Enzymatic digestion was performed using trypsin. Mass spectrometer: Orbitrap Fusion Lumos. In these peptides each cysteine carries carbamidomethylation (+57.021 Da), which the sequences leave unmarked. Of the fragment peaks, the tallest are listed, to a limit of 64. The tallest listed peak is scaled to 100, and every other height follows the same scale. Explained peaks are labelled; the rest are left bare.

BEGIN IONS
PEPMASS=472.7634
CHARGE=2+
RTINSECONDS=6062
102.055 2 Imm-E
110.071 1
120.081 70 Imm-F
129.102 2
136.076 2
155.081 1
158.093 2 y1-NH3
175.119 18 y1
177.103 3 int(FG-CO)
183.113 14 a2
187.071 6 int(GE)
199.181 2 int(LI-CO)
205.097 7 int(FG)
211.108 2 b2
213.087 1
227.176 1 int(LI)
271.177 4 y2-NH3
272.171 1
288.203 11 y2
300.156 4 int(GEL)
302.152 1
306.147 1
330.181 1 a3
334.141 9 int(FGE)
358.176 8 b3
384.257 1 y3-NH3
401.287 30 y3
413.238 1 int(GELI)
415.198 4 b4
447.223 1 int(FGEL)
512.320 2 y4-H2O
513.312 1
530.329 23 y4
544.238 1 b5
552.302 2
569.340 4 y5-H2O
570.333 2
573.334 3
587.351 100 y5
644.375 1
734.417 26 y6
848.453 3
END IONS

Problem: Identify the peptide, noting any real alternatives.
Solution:
1. (pyro)-QVFGELIR	firm

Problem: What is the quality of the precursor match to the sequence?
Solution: The error is -0.5 ppm relative to the theoretical m/z of 472.7636.

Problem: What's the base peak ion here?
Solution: The ion at m/z 587.351 is y5, corresponding to the last 5 residues (GELIR), charge 1+.

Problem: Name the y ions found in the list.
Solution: y1, y2, y3, y4, y5 and y6.